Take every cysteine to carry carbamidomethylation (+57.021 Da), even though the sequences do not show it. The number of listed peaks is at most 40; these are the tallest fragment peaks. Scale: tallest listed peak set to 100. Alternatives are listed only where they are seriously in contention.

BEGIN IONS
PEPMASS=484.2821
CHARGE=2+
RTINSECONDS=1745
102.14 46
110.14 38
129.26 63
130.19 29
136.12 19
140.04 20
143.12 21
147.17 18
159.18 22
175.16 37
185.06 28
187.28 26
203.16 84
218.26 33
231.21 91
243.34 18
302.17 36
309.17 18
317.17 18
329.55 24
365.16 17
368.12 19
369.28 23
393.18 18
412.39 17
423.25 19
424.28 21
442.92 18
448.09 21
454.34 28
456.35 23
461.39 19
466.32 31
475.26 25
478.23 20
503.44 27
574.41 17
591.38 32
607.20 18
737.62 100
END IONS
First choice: TEAVLHGIK, probability 99%
Molecular formula: C43H74N12O13
Calculated monoisotopic mass: 966.5498 Da
Bonds covered: 5 of 8
Protein match: DNA-binding response regulator (DR_0987, Q9RVP0)
Location: 222-230
Taxon: Deinococcus radiodurans
Observed mass: 966.550 Da
Stretches of unproven order: T1-E2, V4-L5, G7-I8
Explained peaks: 110.14 = imm H | 129.26 = y1-H2O | 147.17 = y1 | 203.16 = a2 | 231.21 = b2 | 302.17 = b3 | 317.17 = y3 | 369.28 = y7 2+ | 454.34 = y4 | 475.26 = prec-H2O 2+ | 737.62 = y7

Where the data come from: Peptides were generated by digestion with trypsin. The spectra were recorded with HCD fragmentation. Fragment m/z values are accurate only to about 0.5.